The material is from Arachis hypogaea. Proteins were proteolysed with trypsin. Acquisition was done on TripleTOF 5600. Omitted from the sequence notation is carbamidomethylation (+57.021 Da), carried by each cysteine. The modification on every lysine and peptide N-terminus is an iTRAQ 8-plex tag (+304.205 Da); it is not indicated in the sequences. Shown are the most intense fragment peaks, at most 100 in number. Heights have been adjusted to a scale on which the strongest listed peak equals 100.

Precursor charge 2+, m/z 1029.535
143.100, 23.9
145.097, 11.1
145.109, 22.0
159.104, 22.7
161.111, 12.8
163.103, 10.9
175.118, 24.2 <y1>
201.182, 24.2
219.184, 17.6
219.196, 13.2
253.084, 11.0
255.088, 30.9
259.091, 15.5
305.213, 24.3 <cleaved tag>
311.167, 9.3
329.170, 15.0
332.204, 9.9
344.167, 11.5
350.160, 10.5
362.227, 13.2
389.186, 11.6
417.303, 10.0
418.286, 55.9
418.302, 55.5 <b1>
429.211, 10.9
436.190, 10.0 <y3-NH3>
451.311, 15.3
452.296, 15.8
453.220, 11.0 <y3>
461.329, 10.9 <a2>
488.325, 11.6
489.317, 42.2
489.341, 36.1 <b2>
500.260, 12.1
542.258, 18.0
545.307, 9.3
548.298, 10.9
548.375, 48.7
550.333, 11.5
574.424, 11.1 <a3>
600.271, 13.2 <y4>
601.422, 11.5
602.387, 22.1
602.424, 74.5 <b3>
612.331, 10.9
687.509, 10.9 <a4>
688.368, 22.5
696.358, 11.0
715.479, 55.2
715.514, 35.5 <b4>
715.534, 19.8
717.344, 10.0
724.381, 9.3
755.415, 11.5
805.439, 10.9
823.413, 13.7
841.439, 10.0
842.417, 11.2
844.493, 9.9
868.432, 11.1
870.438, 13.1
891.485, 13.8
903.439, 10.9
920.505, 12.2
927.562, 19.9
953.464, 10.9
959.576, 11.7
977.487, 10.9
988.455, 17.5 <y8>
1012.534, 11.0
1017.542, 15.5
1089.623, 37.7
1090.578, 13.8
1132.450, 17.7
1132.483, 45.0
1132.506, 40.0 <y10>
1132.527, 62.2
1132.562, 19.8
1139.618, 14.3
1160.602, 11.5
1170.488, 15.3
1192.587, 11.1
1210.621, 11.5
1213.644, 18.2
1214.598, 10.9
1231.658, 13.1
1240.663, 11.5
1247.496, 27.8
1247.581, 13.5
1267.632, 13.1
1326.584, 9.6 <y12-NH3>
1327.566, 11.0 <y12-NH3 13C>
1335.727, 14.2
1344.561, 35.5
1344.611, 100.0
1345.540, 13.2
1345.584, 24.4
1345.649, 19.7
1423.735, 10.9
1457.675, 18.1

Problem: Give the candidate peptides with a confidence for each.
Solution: LALLPNGSPSGFFYDR
Confidence: 99%

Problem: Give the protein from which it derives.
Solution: (+)-neomenthol dehydrogenase (Ahy_A02g009446, A0A445EH43), residues 519 to 534.

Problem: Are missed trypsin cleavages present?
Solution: It has none.